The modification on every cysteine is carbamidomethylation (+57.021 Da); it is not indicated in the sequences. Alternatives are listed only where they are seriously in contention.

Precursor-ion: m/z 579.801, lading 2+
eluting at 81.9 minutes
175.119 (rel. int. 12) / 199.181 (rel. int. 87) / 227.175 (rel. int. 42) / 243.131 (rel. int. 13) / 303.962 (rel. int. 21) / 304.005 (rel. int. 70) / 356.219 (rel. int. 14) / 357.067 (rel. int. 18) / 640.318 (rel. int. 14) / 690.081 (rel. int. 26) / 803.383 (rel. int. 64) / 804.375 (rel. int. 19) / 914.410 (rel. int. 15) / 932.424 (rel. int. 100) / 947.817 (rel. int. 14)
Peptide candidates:
#1 LLEYFNGFR (confidence 99%)
Elemental formula: C56H79N13O14; Bonds covered: 4 of 8; From protein: Acetylserotonin O-methyltransferase (asmt2, A3KNM1)
Assigned peaks: y(1) = 175.119 | a(2) = 199.181 | b(2) = 227.175 | b(3) = 356.219 | y(5) = 640.318 | y(6) = 803.383 | y(7)-H2O = 914.410 | y(7) = 932.424

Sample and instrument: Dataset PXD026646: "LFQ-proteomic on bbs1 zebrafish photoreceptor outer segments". Sample source (organism): Danio rerio. The sample: material: photoreceptor outer segments (retina); genotype: bbs1 knockout; time: adult, 5 months; extract: sucrose gradient enriched outer segments. Digestion of the proteins employed trypsin. Fragmentation by HCD; spectra measured on Q Exactive HF.